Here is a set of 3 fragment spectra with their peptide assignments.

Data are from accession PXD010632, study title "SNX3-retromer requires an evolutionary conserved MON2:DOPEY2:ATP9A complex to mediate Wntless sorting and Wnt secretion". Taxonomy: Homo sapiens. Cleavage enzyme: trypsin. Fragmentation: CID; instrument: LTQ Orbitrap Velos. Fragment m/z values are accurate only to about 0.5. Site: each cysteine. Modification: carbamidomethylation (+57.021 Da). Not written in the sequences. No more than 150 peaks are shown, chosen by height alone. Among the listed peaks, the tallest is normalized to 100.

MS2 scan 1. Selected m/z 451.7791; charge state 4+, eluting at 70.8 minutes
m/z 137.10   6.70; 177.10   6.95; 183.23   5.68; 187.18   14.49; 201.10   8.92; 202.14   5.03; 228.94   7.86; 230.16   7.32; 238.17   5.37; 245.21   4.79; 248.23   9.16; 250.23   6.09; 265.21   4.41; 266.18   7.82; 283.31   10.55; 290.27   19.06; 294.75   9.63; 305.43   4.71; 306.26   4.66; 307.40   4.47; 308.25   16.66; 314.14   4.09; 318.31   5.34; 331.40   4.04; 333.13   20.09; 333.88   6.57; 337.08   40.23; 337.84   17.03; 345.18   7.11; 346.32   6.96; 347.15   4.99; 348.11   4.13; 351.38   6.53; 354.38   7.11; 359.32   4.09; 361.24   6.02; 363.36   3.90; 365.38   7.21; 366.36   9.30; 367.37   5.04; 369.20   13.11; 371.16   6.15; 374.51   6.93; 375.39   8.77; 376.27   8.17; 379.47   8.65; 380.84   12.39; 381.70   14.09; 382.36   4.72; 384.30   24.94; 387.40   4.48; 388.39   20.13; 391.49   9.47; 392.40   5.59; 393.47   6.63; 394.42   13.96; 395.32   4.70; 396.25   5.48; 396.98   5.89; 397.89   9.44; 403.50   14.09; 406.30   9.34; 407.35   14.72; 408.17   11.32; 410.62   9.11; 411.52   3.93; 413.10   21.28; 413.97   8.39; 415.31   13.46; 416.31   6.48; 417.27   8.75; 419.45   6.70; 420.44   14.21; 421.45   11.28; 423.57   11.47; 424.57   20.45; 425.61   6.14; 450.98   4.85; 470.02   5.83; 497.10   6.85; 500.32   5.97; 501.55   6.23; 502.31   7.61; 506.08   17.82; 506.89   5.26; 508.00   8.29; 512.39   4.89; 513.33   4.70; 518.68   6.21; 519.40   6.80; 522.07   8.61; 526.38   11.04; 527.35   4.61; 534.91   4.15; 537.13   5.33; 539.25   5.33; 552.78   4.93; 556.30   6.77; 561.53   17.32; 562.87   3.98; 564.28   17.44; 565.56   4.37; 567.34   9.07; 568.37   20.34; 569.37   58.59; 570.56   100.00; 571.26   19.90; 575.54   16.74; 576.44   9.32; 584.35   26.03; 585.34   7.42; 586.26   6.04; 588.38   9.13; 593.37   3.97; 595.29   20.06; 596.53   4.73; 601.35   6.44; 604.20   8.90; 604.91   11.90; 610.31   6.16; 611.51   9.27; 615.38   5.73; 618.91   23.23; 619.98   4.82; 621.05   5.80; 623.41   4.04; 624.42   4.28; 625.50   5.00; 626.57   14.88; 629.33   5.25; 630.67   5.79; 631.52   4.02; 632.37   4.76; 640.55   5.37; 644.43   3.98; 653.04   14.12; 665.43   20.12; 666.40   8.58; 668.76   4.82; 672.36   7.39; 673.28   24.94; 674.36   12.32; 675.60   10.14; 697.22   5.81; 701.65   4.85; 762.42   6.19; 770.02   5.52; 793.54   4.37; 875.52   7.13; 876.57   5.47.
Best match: LK[Label:13C(6)15N(2)]HLDFLK[Label:13C(6)15N(2)]QPLATQK[Label:13C(6)15N(2)] - confident
Assigned peaks: 250.23 (b2), 283.31 (y2), 308.25 (b5^2), 381.70 (b6^2), 384.30 (y3), 500.32 (b4), 522.07 (y9^2), 568.37 (y5), 570.56 (b9^2), 595.29 (y10^2), 615.38 (b5), 618.91 (b10^2), 653.04 (y11^2), 665.43 (y6), 666.40 (y6 13C), 762.42 (b6), 793.54 (y7), 875.52 (b7)

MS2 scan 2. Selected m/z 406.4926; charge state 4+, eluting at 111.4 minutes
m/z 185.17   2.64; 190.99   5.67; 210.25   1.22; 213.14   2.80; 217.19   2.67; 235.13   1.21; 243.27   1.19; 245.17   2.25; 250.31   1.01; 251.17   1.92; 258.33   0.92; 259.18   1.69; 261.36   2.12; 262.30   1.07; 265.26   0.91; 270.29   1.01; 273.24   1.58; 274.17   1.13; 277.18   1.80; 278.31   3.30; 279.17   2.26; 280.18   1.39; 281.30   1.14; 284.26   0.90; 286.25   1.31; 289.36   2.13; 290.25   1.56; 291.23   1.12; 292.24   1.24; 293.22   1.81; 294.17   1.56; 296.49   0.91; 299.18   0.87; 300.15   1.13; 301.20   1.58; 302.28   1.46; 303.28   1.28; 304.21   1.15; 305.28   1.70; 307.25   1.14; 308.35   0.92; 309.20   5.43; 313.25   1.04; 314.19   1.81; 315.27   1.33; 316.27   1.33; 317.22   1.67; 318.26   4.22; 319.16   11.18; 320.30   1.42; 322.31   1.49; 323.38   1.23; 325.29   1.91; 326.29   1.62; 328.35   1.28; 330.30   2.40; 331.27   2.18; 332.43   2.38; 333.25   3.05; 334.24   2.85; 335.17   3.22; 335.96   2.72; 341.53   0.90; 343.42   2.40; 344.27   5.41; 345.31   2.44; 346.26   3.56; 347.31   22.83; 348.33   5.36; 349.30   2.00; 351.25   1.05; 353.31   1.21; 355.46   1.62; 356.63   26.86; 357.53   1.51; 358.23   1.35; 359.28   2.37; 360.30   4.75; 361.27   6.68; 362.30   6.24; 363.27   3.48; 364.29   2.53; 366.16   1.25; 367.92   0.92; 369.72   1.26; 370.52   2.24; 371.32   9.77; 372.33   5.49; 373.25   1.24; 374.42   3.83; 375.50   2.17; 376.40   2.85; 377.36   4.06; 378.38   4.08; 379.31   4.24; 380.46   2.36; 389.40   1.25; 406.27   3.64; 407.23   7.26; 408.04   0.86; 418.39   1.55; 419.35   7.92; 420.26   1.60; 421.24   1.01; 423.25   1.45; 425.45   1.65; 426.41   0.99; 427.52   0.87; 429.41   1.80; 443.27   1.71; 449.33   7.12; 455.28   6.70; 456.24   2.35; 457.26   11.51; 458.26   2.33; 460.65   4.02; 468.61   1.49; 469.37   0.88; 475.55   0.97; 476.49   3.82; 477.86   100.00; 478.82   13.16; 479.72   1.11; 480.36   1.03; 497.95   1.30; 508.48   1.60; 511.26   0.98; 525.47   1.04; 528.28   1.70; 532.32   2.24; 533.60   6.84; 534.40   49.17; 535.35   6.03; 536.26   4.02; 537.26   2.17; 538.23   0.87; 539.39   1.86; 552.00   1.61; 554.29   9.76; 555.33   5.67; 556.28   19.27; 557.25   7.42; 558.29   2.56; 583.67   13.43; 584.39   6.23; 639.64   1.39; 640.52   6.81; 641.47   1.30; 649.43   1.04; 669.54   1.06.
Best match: MLVLVLGDLHIPHR[Label:13C(6)15N(4)] - confident
Assigned peaks: 185.17 (y1), 245.17 (b2), 319.16 (y8^3), 344.27 (b3), 356.63 (y9^3), 457.26 (b4), 458.26 (b4 13C), 477.86 (y8^2 or b9^2), 532.32 (y4), 534.40 (y9^2), 556.28 (b5), 557.25 (b5 13C), 583.67 (y10^2)

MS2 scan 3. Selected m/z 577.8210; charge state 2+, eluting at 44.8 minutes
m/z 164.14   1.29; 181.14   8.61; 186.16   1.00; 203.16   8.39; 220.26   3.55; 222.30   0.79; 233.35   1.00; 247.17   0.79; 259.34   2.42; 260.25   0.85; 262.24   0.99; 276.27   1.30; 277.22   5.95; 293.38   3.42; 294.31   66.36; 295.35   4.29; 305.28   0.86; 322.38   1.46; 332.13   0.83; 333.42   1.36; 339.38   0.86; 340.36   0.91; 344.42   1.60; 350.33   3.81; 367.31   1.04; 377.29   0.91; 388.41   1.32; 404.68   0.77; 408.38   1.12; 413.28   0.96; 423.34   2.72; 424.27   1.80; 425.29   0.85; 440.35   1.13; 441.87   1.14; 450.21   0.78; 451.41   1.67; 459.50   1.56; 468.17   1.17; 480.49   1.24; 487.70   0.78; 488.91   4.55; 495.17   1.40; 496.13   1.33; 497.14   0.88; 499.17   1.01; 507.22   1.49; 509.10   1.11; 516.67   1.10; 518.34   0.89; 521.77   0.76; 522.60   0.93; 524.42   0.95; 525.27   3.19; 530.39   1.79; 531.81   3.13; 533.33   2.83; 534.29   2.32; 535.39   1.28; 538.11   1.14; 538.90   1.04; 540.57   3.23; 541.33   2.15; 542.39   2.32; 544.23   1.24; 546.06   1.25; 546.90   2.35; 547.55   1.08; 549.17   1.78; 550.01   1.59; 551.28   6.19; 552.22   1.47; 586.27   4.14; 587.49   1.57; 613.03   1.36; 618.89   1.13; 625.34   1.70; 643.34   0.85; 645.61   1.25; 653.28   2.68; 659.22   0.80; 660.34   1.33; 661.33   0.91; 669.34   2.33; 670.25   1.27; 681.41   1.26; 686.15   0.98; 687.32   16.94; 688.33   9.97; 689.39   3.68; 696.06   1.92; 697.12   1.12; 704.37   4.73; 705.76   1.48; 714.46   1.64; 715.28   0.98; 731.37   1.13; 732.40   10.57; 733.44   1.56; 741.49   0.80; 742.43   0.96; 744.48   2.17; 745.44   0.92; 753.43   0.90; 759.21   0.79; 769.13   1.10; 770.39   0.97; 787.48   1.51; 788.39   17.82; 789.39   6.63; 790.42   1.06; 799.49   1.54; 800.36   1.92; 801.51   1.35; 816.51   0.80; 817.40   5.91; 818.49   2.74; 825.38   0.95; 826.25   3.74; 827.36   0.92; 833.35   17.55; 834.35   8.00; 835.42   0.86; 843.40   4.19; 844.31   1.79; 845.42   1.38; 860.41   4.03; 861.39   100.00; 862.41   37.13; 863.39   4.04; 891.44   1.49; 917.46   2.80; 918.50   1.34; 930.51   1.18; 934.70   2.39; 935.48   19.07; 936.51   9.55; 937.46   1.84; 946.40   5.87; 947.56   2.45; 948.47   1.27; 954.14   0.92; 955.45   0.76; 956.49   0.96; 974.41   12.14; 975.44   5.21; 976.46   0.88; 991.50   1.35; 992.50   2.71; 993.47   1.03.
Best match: GR[Label:13C(6)]FTTYEIR[Label:13C(6)] - confident
Assigned peaks: 181.14 (y1), 203.16 (b2-NH3), 220.26 (b2), 277.22 (y2-NH3), 294.31 (y2), 423.34 (y3), 551.28 (b5-H2O), 586.27 (y4), 669.34 (y5-H2O), 670.25 (y5-H2O 13C), 687.32 (y5), 688.33 (y5 13C), 704.37 (a6), 732.40 (b6), 733.44 (b6 13C), 788.39 (y6), 789.39 (y6 13C), 833.35 (a7), 843.40 (b7-H2O), 844.31 (b7-H2O 13C), 861.39 (b7), 862.41 (b7 13C), 917.46 (y7-H2O), 918.50 (y7-H2O 13C), 935.48 (y7), 936.51 (y7 13C), 974.41 (b8), 975.44 (b8 13C)